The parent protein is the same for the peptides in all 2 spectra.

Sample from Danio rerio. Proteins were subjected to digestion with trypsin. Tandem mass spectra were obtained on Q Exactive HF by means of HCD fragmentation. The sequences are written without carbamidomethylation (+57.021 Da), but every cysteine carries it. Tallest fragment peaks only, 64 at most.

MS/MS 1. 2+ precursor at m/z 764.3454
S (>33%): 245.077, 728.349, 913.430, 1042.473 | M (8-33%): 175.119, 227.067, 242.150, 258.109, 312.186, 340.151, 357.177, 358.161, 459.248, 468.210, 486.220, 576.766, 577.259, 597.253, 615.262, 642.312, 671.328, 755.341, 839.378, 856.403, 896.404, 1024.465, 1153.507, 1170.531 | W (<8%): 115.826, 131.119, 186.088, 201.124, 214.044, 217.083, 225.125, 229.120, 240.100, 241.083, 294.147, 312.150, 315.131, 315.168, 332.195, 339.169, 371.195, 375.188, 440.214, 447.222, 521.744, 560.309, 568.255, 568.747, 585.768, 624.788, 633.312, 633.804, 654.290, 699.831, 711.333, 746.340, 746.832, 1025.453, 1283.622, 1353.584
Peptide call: EDLQEGQGPDFHR (prob. 99%)
Assigned peaks: 175.119 [y1], 459.248 [y3], 671.328 [y5], 728.349 [y6], 856.403 [y7], 913.430 [y8], 1042.473 [y9], 521.744 [y9^2], 1170.531 [y10], 585.768 [y10^2], 1283.622 [y11], 642.312 [y11^2], 699.831 [y12^2], 245.077 [b2], 358.161 [b3], 486.220 [b4], 615.262 [b5], 1353.584 [b12], 839.378 [y7-17], 896.404 [y8-17], 1024.465 [y9-18], 1025.453 [y9-17], 1153.507 [y10-17], 576.766 [y10-18^2], 577.259 [y10-17^2], 633.312 [y11-18^2], 633.804 [y11-17^2], 227.067 [b2-18], 340.151 [b3-18], 468.210 [b4-18], 597.253 [b5-18], 217.083 [a2], 755.341 [p-18^2], 186.088 [internal GQ], 201.124 [internal DL-28], 229.120 [internal DL], 240.100 [internal QE-18], 242.150 [internal LQ], 258.109 [internal QE], 315.131 [internal QEG], 357.177 [internal DLQ], 371.195 [internal LQE]

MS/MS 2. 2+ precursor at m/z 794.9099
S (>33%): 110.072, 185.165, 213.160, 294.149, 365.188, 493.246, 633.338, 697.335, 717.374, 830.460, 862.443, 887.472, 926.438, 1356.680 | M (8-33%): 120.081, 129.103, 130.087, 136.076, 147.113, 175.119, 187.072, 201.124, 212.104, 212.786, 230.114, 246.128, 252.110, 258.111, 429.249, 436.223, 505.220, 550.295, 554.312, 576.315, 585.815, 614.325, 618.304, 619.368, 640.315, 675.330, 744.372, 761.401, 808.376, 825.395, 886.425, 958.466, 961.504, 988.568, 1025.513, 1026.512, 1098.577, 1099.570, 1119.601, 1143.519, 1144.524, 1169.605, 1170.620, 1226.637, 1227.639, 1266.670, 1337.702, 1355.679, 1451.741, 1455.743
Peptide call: HNAFMQQLPLSFR (prob. 99%)
Assigned peaks: 175.119 [y1], 988.568 [y8], 1119.601 [y9], 1266.670 [y10], 1337.702 [y11], 1451.741 [y12], 252.110 [b2], 717.374 [y12-18^2], 110.072 [H immonium], 120.081 [F immonium]
Further peaks fit a co-eluting peptide: VIGFHYLGPNAGEVTQGFGAAM[Oxidation]K/3 at m/z 794.06, with 147.113 [y1], 213.160 [b2], 294.149 [y2], 365.188 [y3], 436.223 [y4], 493.246 [y5], 554.312 [b5], 640.315 [y6], 697.335 [y7], 825.395 [y8], 830.460 [b7], 926.438 [y9], 1025.513 [y10], 1098.577 [b10], 1169.605 [b11], 1226.637 [b12], 1355.679 [b13]

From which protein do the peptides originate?
UPF0462 protein C4orf33 homolog (zgc:77739, Q6P2T7).

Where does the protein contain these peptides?
HNAFMQQLPLSFR (94-106), EDLQEGQGPDFHR (155-167).

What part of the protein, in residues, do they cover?
13%, that is 26 of 197 residues.